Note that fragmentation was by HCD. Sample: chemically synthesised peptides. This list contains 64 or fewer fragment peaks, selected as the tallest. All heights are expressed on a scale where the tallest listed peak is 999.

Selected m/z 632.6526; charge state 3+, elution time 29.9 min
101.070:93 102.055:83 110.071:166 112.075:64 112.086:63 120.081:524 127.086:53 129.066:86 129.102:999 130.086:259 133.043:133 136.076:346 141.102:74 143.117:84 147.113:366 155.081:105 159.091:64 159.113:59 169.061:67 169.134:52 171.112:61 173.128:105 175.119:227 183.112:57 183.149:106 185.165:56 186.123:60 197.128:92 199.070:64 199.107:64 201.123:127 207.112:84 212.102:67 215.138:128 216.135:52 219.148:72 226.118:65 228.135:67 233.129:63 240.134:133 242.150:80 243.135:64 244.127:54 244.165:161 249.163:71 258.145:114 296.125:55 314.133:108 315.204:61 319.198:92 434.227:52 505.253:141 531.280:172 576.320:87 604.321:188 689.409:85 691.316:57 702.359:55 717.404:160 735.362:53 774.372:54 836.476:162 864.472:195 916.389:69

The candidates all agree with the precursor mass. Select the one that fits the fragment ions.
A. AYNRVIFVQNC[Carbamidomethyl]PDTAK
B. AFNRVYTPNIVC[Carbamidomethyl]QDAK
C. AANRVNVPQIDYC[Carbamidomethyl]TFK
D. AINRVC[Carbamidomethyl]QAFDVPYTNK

A; AYNRVIFVQNC[Carbamidomethyl]PDTAK. b and y ions with a match: 9 for A, 1 for B, 1 for C and 1 for D.

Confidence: 99%
Identified fragments:
147.113	y1
319.198	y3
434.227	y4
531.280	y5
691.316	y6
505.253	b4
604.321	b5
717.404	b6
864.472	b7
129.102	y1-H2O
130.086	y1-NH3
201.123	y2-NH3
916.389	y8-NH3
244.127	b4-H2O²⁺
207.112	a2
689.409	a6
836.476	a7
296.125	int. PDT-H2O
314.133	int. PDT
101.070	Q immonium
112.086	R-NH3 immonium
120.081	F immonium
133.043	C(cam) immonium
136.076	Y immonium